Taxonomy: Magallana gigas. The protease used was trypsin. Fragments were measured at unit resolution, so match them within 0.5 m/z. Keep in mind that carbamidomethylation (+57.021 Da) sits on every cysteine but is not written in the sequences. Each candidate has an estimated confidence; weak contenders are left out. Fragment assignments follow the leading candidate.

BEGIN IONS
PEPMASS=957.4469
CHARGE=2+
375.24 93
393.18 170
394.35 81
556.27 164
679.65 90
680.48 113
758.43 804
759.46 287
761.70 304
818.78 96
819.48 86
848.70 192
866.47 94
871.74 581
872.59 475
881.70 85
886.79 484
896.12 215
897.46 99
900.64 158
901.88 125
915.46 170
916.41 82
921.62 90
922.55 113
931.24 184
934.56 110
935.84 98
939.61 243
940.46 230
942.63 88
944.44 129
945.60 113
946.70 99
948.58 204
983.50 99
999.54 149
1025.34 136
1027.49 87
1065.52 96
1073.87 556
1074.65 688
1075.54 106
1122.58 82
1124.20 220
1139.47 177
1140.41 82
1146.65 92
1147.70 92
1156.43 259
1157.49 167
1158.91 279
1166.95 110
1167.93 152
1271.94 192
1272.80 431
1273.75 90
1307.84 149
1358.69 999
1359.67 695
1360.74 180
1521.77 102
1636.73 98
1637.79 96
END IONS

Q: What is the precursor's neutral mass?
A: By the relation M = (m/z − 1.00728) × 2, M is 1912.879 Da.

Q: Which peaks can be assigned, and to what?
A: 758.43 is y7, 871.74 is y8 +L, 999.54 is y9 +Q, 1146.65 is y10 +F, 1358.69 is y12 +PD, 1521.77 is y13 +Y, 761.70 is y13^2, 900.64 is y15^2 +YD, 393.18 is b3 +NYD, 556.27 is b4 +Y, 915.46 is b7 +PDF, 1156.43 is b9 +QL, 375.24 is b3-H2O, 897.46 is b7-H2O, 1025.34 is b8-H2O, 1139.47 is b9-NH3, 1636.73 is y14 or b14-H2O, 948.58 is precursor-H2O^2, 759.46 is y7+i, 916.41 is b7+i, 1140.41 is b9-NH3+i, 1157.49 is b9+i, 1359.67 is y12+i

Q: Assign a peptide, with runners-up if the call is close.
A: NYDYPDFQLPSANELK
Assignment confidence: confident, 99%

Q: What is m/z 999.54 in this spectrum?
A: The ion observed at m/z 999.54 is y9. It represents the last 9 residues (QLPSANELK), charge 1+.

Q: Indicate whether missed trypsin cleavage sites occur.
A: No missed cleavages.

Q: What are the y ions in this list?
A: y7, y8, y9, y10, y12, y13 and y15.

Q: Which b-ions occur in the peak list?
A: b3, b4, b7 and b9.